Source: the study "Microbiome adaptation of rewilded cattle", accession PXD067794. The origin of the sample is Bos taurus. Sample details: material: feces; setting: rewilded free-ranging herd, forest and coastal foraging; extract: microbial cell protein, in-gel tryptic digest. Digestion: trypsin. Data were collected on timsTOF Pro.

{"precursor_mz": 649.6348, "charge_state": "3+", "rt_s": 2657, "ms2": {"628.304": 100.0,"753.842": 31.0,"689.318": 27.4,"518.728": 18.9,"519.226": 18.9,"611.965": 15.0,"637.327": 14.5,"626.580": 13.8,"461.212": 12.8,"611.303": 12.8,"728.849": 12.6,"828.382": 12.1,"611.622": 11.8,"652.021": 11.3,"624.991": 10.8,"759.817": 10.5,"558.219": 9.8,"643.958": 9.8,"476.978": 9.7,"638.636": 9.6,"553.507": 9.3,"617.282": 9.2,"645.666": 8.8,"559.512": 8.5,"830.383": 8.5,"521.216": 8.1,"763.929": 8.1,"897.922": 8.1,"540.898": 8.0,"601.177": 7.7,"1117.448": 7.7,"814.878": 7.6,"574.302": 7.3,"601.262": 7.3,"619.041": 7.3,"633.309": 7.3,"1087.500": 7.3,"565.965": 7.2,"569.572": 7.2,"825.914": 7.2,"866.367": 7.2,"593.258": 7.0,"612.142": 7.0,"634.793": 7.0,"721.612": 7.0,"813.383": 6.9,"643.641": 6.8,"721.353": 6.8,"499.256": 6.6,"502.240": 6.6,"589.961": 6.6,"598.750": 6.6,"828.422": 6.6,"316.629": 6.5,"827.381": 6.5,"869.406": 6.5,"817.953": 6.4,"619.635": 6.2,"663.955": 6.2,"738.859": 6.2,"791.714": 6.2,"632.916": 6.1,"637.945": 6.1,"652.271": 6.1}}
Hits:
* DRSQRYDDLIDEFM(ox)K (confidence 90%)
Calculated monoisotopic mass: 1945.8840 Da; Cleavages seen: 5 of 14; Protein match: Malic enzyme (ME2, A0A3Q1MWG7); Precursor neutral mass: 1945.883 Da
Explained peaks: b7++ (461.212), b8++ (518.728), b8++ 13C (519.226), prec-CH4SO+++ (628.304), prec-H2O+++ (643.641), prec-NH3+++ (643.958), b11++ (689.318), b12++ (753.842), b13++ (827.381)